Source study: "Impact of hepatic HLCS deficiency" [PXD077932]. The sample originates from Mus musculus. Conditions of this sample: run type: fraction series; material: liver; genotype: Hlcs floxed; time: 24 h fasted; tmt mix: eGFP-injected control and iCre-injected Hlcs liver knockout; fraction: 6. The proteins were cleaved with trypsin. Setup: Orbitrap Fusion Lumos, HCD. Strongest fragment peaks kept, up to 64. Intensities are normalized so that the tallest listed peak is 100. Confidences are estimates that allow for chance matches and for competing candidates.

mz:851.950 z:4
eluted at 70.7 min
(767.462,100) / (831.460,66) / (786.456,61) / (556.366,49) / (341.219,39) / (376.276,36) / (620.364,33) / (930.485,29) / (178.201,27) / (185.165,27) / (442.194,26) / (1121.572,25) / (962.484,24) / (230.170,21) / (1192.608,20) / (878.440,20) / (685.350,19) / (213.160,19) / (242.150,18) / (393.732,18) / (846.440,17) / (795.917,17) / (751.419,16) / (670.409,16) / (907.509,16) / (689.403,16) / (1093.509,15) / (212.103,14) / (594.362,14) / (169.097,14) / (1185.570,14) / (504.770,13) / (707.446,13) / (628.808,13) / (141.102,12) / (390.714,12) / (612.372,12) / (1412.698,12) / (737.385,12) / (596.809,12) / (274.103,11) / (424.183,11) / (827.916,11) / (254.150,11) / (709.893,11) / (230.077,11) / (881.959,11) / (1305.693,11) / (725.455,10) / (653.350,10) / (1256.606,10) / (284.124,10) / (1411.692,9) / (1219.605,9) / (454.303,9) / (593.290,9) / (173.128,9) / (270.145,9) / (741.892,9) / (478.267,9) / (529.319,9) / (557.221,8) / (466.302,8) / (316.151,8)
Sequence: VIQLGTLVDNLTVDPATGDILAGC(+57.02)HPNPM(+15.99)K(+229.16)
Estimated confidence: 95%
Theoretical neutral mass: 3403.7683 Da
Share of listed intensity explained: 69%
Bonds covered: 15 of 29
Protein: Serum paraoxonase/lactonase 3 (Pon3, Q62087)
Location: 260-289
Taxon: Mus musculus
Stretches of unproven order: V1-I2, G5-T6, V8-D14, P15-A16, G18-D19, G23-H25, P26-N27, P28-M29
Peak labels:
| m/z | ion |
|---|---|
| 185.165 | a2 |
| 213.160 | b2 |
| 230.170 | tag ion |
| 242.150 | internal LAG |
| 270.145 | internal PAT |
| 274.103 | internal TGD |
| 284.124 | internal DPA |
| 316.151 | internal TVD |
| 341.219 | b3 |
| 376.276 | y1 |
| 442.194 | internal PATGD |
| 454.303 | b4 |
| 556.366 | y3-CH4SO |
| 593.290 | y8 2+ |
| 594.362 | b6-H2O |
| 596.809 | y9-CH4SO 2+ |
| 612.372 | b6 |
| 620.364 | y3 |
| 628.808 | y9 2+ |
| 653.350 | y10-CH4SO 2+ |
| 670.409 | y4-CH4SO |
| 685.350 | y10 2+ |
| 707.446 | b7-H2O |
| 709.893 | y11-CH4SO 2+ |
| 725.455 | b7 |
| 741.892 | y11 2+ |
| 767.462 | y5-CH4SO |
| 795.917 | y13-CH4SO 2+ |
| 827.916 | y13 2+ |
| 831.460 | y5 |
| 846.440 | y14-CH4SO 2+ |
| 878.440 | y14 2+ |
| 930.485 | y16-CH4SO 2+ |
| 962.484 | y16 2+ |
| 1121.572 | y8-CH4SO |
| 1185.570 | y8 |
| 1192.608 | y9-CH4SO |
| 1256.606 | y9 |
| 1305.693 | y10-CH4SO |